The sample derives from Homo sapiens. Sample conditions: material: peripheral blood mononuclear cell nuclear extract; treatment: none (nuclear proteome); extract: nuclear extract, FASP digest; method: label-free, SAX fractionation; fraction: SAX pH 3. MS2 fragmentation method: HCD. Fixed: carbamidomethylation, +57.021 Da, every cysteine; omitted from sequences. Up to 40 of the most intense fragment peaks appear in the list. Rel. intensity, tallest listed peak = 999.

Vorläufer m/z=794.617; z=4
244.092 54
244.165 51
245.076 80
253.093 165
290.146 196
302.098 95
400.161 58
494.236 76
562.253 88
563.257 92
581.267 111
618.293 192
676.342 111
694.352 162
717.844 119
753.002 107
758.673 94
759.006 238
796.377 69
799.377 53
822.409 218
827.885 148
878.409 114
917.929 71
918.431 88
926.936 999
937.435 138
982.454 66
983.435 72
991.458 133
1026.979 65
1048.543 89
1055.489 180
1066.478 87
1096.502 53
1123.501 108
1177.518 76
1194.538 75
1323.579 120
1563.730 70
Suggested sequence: HVQESLQDEGAEPTGYSAELSSEGIRDDR
Confidence: very strong, 99%
Explained intensity: 79%
Backbone bonds with an ion: 14 of 28
Protein match: Ezrin (EZR, P15311)
Residues: 484-512
Annotated peaks: 290.146 is y2, 717.844 is y13^2, 799.377 is y14^2, 827.885 is y15^2, 878.409 is y16^2, 926.936 is y17^2, 618.293 is y17^3, 991.458 is y18^2, 1026.979 is y19^2, 1055.489 is y20^2, 1177.518 is y22^2, 494.236 is b4, 581.267 is b5, 694.352 is b6, 822.409 is b7, 937.435 is b8, 1066.478 is b9, 1123.501 is b10, 562.253 is b10^2, 1194.538 is b11, 1323.579 is b12, 917.929 is y17-H2O^2, 918.431 is y17-NH3^2, 982.454 is y18-H2O^2, 563.257 is b5-H2O, 676.342 is b6-H2O, 244.092 is internal-QD, 245.076 is internal-DE, 302.098 is internal-DEG